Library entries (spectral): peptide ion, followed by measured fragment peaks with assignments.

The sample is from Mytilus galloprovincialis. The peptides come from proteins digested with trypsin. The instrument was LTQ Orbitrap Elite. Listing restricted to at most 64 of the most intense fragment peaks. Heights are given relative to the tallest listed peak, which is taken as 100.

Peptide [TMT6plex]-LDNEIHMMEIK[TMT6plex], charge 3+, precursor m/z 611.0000
1736.648/3
1678.784/3
1416.900/3
1209.736/2
1209.593/2
1151.090/2
1134.969/3
1025.513/2
1017.537/5 y6+
981.593/3
962.205/3
946.246/2
934.524/2
880.483/37 y5+
868.966/2
823.689/2
814.450/67 b5+
813.444/3
786.454/21 a5+
785.468/5
784.479/9
783.352/2
768.449/3
757.477/3
749.442/39 y4+
739.563/2
733.403/4
728.458/2
701.366/100 b4+
700.364/4
685.407/18
675.171/2
673.370/40 a4+
618.400/16 y3+
605.344/2
572.323/26 b3+
571.364/5
491.301/3
489.359/16 y2+
458.281/20 b2+
443.305/2
430.286/2 a2+
392.130/3 int. MME
376.276/30 y1+
359.212/3
343.254/5 b1+
315.259/2 a1+
269.106/5 int. HM
261.268/34
257.255/26
255.261/30
255.248/4
253.241/34
251.247/45
244.092/3 int. NE
236.858/2
230.170/25 whole tag
197.128/2
193.108/6
173.150/2
166.061/2
120.081/3
110.071/98 immonium H
102.054/5 immonium E
Match confidence: near certain, 99%

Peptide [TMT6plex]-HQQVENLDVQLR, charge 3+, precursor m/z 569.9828
2681.508/12
2164.221/12
1615.744/5
1467.684/4
1309.188/5
1288.615/4
1262.580/5
1149.861/4
1085.584/5 y9+
986.526/27 y8+
984.548/44
982.545/57
981.542/25
980.198/4
969.496/8 y8-NH3+
968.506/6 y8-H2O+
965.517/7
938.454/4
910.500/8
857.485/36 y7+
840.459/4 y7-NH3+
782.414/5
781.462/13
780.455/5
764.403/11
743.439/16 y6+
733.870/4
635.362/6
630.356/34 y5+
623.345/21 b3+
618.402/8
606.313/4 b3-NH3+
595.349/4 a3+
522.275/11
515.329/27 y4+
505.318/13
495.287/44 b2+
384.255/5
376.275/18
367.229/51 b1+
359.212/8
349.304/5
343.160/7 int. VEN
339.233/11 a1+
331.217/5
330.268/5
288.203/9 y2+
271.176/8 y2-NH3+
261.269/59
259.274/41
257.268/5
257.255/49
255.261/56
253.253/5
253.241/66
251.247/100
248.180/4
230.170/49 whole tag
200.139/4
183.112/4
175.119/15 y1+
158.092/6 y1-NH3+
136.075/8
101.070/19 immonium Q
Match confidence: near certain, 99%